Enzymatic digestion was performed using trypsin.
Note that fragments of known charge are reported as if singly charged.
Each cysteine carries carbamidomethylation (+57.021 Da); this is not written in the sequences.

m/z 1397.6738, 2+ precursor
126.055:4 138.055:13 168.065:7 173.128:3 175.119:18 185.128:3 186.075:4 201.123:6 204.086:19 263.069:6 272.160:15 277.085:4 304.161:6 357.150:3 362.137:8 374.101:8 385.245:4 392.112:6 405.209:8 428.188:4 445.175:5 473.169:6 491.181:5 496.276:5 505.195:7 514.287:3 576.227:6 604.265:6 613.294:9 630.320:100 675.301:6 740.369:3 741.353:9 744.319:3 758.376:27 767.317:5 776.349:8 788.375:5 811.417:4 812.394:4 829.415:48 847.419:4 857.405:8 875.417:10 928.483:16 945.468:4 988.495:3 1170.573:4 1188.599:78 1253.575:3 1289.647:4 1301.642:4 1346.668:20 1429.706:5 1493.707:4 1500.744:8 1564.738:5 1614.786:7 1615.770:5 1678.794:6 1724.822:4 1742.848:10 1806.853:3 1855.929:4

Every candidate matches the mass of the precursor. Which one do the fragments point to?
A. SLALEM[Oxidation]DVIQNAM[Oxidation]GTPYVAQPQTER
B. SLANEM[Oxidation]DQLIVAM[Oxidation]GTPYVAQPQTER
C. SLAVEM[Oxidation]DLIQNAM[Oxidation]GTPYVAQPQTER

A, which is SLALEM[Oxidation]DVIQNAM[Oxidation]GTPYVAQPQTER.

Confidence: 99%
Peak assignments:
a(2)	173.13
y(1)	175.12
int. LA	185.13
b(2)	201.12
int. M[Oxidation]D	263.07
b(3)	272.16
int. EM[Oxidation]	277.09
y(2)	304.16
int. M[Oxidation]DV	362.14
int. EM[Oxidation]D-H2O	374.10
b(4)	385.25
int. EM[Oxidation]D	392.11
y(3)	405.21
int. EM[Oxidation]DV	491.18
b(5)-H2O	496.28
int. LEM[Oxidation]D	505.20
b(5)	514.29
y(5)-NH3	613.29
y(5)	630.32
y(6)-H2O	740.37
y(6)-NH3	741.35
y(6)	758.38
b(7)	776.35
b(8)-CH4SO	811.42
y(7)-NH3	812.39
y(7)	829.42
a(8)	847.42
b(8)-H2O	857.41
b(8)	875.42
y(8)	928.48
b(9)	988.50
y(10)	1188.60
y(22)-NH3++	1253.58
y(11)	1289.65
b(12)	1301.64
y(12)	1346.67
y(13)-CH4SO	1429.71
y(13)	1493.71
y(14)-CH4SO	1500.74
y(14)	1564.74
y(15)-CH4SO	1614.79
y(15)	1678.79
y(16)-CH4SO	1742.85
y(16)	1806.85
y(17)-CH4SO	1855.93